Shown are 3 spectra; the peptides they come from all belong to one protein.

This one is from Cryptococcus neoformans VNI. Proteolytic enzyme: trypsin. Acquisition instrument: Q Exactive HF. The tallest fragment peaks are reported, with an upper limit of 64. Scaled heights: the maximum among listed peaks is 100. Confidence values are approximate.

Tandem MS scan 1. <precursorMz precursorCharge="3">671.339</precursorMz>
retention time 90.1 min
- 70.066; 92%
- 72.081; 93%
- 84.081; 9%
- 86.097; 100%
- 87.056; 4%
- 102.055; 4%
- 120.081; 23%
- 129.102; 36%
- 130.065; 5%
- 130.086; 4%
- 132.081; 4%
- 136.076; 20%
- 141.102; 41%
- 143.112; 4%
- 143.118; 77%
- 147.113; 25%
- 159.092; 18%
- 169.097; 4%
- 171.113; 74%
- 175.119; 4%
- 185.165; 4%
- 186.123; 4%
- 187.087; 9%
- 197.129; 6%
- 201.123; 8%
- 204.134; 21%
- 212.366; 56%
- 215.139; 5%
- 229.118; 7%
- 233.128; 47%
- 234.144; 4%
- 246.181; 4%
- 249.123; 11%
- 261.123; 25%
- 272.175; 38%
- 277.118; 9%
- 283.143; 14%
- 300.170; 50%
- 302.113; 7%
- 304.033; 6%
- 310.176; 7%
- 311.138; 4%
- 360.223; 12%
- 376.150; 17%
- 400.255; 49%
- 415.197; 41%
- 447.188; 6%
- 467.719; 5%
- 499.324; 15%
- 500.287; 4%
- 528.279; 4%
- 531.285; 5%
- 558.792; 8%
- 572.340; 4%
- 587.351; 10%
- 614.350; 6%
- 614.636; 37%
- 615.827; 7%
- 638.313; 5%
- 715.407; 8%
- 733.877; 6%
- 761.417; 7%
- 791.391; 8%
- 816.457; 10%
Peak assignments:
y1 +K: 147.113
y2 +G: 204.134
y4 +PV: 400.255
y5 +V: 499.324
y6 +D: 614.350
y7 +F: 761.417
y13++: 733.877
y14++ +D: 791.391
y16+++ +PY: 614.636
y17+++ +A: 638.313
b2 +VA: 171.113
y1-H2O: 129.102
y1-NH3: 130.086
y2-H2O: 186.123
a2: 143.118
internal AP-CO: 141.102
internal AP: 169.097
internal VP: 197.129
internal VE-CO: 201.123
internal VE: 229.118
internal PY-CO: 233.128
internal EF-CO: 249.123
internal PY: 261.123
internal EF: 277.118
internal PYD: 376.150
internal APYD: 447.188
imm. P: 70.066
imm. V: 72.081
imm. K-NH3: 84.081
imm. E: 102.055
imm. F: 120.081
imm. Y: 136.076
Putative peptide: VAPYDAYDKVEFDVPVGK
ID confidence: firm
Alternative assignments: none

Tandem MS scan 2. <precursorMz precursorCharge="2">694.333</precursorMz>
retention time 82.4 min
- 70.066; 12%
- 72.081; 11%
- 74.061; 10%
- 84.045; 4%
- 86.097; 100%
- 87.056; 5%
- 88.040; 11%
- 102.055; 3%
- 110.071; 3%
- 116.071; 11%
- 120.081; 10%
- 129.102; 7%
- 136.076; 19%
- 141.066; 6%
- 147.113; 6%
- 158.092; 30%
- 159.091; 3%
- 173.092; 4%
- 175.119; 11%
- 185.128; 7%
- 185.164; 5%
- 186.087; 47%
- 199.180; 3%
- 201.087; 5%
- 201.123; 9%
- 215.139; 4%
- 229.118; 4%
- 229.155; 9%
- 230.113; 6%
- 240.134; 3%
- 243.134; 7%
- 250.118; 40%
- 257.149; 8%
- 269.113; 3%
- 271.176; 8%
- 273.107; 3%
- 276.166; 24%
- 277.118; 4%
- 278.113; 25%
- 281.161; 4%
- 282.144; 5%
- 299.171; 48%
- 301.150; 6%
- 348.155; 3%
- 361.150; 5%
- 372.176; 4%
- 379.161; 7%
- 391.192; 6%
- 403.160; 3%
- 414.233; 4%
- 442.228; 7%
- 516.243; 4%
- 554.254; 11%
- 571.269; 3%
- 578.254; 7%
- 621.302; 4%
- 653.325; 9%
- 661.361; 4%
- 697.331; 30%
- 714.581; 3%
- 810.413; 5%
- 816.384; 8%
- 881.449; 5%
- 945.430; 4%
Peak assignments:
y1 +R: 175.119
y5: 697.331
y6 +L: 810.413
y7 +A: 881.449
b2 +NY: 278.113
b3 +T: 379.161
b5 +QA: 578.254
y1-NH3: 158.092
b3-H2O: 361.150
a1: 87.056
a2: 250.118
internal AL: 185.128
internal TQ: 230.113
internal TQA: 301.150
internal TQAL: 414.233
imm. P: 70.066
imm. T: 74.061
imm. Q-NH3: 84.045
imm. L/I: 86.097
imm. D: 88.040
imm. F: 120.081
imm. Y: 136.076
Putative peptide: NYTQALPYFDR
ID confidence: firm
Alternative assignments: none

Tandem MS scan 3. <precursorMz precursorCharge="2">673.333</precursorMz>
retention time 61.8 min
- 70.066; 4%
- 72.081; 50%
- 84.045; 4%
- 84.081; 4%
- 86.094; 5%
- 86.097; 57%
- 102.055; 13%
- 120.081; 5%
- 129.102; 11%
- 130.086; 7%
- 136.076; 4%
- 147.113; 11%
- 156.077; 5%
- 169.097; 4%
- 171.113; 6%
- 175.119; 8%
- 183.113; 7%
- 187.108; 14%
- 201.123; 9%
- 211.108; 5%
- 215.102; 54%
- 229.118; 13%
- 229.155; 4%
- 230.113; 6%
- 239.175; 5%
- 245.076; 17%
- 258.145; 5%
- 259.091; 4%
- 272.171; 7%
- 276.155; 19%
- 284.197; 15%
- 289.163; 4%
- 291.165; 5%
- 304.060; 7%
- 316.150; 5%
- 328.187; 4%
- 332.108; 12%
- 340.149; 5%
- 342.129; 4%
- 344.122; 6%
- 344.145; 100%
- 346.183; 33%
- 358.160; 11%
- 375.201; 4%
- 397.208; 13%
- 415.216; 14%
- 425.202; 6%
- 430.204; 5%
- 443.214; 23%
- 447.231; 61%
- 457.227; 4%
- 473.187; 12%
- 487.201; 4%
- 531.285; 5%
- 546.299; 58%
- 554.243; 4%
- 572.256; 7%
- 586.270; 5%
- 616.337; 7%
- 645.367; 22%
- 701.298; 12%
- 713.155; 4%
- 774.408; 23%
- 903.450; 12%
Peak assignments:
y1 +R: 175.119
y2 +N: 289.163
y3 +G: 346.183
y4 +T: 447.231
y5 +V: 546.299
y6 +V: 645.367
y7 +E: 774.408
y8 +E: 903.450
b2 +VD: 215.102
b3 +E: 344.145
b4 +V: 443.214
b5 +E: 572.256
b6 +E: 701.298
y4-NH3: 430.204
b4-H2O: 425.202
b5-H2O: 554.243
a2: 187.108
a3: 316.150
a4: 415.216
internal VT-H2O: 183.113
internal VT: 201.123
internal EV-H2O: 211.108
internal EV: 229.118
internal DE: 245.076
internal VTG: 258.145
internal EE: 259.091
internal EVV: 328.187
internal EVE-H2O: 340.149
internal EVE: 358.160
internal VEEV: 457.227
internal DEVE: 473.187
internal EVEE: 487.201
imm. V: 72.081
imm. E-H2O: 84.045
imm. E: 102.055
Putative peptide: VDEVEEVVTGNR
ID confidence: firm
Alternative assignments: none

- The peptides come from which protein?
  NADH-ubiquinone oxidoreductase 49 kDa subunit, mitochondrial (CNAG_05631, J9VX77).

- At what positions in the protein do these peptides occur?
  NYTQALPYFDR (117-127), VDEVEEVVTGNR (244-255), VAPYDAYDKVEFDVPVGK (294-311).

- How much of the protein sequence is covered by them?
  41 of 452 residues (9%).